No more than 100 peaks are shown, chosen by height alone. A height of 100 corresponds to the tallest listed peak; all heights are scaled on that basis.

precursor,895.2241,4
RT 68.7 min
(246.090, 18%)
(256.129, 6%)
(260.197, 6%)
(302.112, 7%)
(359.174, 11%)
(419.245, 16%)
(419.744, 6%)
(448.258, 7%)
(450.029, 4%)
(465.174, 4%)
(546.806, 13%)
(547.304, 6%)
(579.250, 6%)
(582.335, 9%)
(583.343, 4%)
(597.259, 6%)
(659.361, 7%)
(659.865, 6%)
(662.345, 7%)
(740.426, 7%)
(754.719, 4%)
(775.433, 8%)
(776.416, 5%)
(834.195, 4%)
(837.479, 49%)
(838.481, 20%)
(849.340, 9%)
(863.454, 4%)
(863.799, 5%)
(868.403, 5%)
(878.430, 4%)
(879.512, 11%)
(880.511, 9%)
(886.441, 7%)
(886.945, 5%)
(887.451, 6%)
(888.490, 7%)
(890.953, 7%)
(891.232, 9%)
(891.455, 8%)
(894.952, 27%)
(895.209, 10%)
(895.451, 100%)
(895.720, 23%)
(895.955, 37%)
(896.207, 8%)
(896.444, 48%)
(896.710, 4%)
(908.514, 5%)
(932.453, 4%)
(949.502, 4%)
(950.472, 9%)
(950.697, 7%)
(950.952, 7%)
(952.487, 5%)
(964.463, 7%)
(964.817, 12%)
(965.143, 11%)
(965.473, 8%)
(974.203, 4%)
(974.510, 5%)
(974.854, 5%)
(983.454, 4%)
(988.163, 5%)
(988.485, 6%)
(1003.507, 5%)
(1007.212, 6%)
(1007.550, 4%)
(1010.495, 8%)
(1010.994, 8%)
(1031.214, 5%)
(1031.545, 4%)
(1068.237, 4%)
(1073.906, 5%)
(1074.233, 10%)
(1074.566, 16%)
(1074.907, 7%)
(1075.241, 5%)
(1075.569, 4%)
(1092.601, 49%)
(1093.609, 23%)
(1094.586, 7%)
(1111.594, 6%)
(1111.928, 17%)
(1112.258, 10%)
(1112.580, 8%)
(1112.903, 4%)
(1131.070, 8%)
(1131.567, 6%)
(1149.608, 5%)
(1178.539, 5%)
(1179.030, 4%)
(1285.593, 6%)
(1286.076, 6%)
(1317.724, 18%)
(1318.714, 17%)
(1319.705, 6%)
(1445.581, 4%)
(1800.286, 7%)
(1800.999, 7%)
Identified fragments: 260.197 (y2 +LK) | 448.258 (y4 +GM) | 662.345 (y6 +VD) | 775.433 (y7 +I) | 1149.608 (y10 +NFL) | 1317.724 (y12 +PA) | 659.361 (y12++) | 837.479 (y15++ +DLK) | 949.502 (y17++ +HS) | 974.203 (y26+++) | 1007.212 (y27+++ +V) | 1073.906 (y29+++ +EA) | 1111.594 (y30+++ +L) | 246.090 (b2 +NM) | 359.174 (b3 +L) | 1010.495 (b18++) | 1131.070 (b20++ +LK) | 878.430 (b8-H2O) | 890.953 (prec-NH3++++) | 659.865 (y12++ isotope) | 1007.550 (y27+++ isotope) | 1010.994 (b18++ isotope) | 1074.233 (y29+++ isotope) | 1074.566 (y29+++ 2nd isotope) | 1074.907 (y29+++ 3rd isotope) | 1111.928 (y30+++ isotope) | 1112.258 (y30+++ 2nd isotope) | 1131.567 (b20++ isotope)
ID: NMLEAVHTIHQHGIVHSDLKPANFLIVDGMLK
P(correct): 99%
Modified residues: none
Chemical formula: C160H257N45O44S2
Theoretical neutral mass: 3576.8697 Da
Share of listed intensity explained: 27%
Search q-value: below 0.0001
Precursor neutral mass: 3576.867 Da
Order taken from the database: N1-M2, E4-A5, H7-V15, H16-S17, L19-K20, P21-A22, N23-L25, V27-D28, G29-M30, L31-K32

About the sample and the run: The sample material stems from Homo sapiens. Sample details: strain: HEK293; material: cell lysate; extract: GFP-Trap affinity pull-down. enzyme=trypsin. Setup: Q Exactive HF-X, HCD.